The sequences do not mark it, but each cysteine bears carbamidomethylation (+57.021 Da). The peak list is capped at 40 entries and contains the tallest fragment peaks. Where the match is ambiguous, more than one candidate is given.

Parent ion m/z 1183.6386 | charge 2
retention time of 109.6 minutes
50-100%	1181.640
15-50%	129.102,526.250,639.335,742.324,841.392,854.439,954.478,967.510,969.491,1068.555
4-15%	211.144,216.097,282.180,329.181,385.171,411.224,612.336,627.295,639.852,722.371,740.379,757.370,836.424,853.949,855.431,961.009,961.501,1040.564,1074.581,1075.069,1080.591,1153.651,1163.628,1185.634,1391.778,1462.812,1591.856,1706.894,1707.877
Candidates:
  KVPTADLEDVLPLAEDITNILS: 99%
Molecular formula: C105H176N24O37; Theoretical neutral mass: 2365.2628 Da; Mass error: -0.1 ppm; Share of listed intensity explained: 64%; Bond coverage: 11 of 21; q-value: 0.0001; Protein match: Vitamin D-binding protein (GC, P02774); Measured neutral mass: 2365.263 Da
Matched peaks:
m/z 1181.640: b11
m/z 526.250: int PLAED
m/z 1068.555: b10
m/z 639.335: int PLAEDI
m/z 969.491: b9
m/z 1391.778: b13
m/z 216.097: int TN
m/z 329.181: int ITN
m/z 853.949: b16²⁺
m/z 411.224: int PLAE
m/z 1153.651: a11
m/z 385.171: int PTAD
m/z 1462.812: b14
m/z 627.295: int PTADLE
m/z 639.852: b12²⁺
m/z 1074.581: b20²⁺
m/z 1185.634: y11
m/z 282.180: int PLA
m/z 961.009: b18²⁺
m/z 1706.894: b16
m/z 211.144: b2-NH3
m/z 1163.628: b11-H2O
m/z 612.336: b6
m/z 1040.564: a10
m/z 1591.856: b15

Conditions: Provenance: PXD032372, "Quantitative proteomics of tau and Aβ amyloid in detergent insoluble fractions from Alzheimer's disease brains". This one is from Homo sapiens. Sample conditions: material: frontal cortex; clinical group: Alzheimer's disease. The digest was prepared with Lys-N. The peptide ions were fragmented by HCD; the mass spectrometer was Orbitrap Eclipse.